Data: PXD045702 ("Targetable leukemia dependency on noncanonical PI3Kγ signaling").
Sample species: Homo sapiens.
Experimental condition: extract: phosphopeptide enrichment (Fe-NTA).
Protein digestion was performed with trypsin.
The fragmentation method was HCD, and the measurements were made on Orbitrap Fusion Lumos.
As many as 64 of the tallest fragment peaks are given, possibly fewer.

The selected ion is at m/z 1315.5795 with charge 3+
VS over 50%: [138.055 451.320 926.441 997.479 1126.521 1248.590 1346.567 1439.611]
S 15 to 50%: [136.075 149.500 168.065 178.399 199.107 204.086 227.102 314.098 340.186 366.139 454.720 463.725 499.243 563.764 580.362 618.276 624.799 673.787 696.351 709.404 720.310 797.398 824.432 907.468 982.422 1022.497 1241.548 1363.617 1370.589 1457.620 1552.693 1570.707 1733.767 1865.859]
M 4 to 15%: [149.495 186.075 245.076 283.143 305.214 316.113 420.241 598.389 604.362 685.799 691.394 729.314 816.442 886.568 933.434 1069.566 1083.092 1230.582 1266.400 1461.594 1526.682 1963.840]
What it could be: {"(tmtpro)-DFETEAEDESIYFTPELYDPEDT(ph)DEEK(tmtpro)": 0.99}
Calculated monoisotopic mass: 3943.7109 Da
Error: +1.5 ppm
Intensity explained: 69%
Backbone bonds with an ion: 18 of 26
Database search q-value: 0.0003
Protein: Fanconi anemia group J protein (BRIP1, Q9BX63)
Position in protein: 1120-1146
Species: Homo sapiens
What each peak is:
451.32	y1
580.36	y2
709.40	y3
824.43	y4
1346.57	y8
673.79	y8++
1461.59	y9
1963.84	y13
982.42	y13++
420.24	b1
696.35	b3
797.40	b4
926.44	b5
997.48	b6
1126.52	b7
1241.55	b8
1370.59	b9
1457.62	b10
1570.71	b11
1733.77	b12
691.39	y3-H2O
907.47	y5-H3PO4
1022.50	y6-H3PO4
1248.59	y8-H3PO4
624.80	y8-H3PO4++
1363.62	y9-H3PO4
1526.68	y10-H3PO4
1865.86	y13-H3PO4
933.43	y13-H3PO4++
1439.61	b10-H2O
1552.69	b11-H2O
199.11	int TP
227.10	int PE
245.08	int ED
316.11	int AED
340.19	int PEL
618.28	int PELYD
136.08	immonium Y
305.21	cleaved tag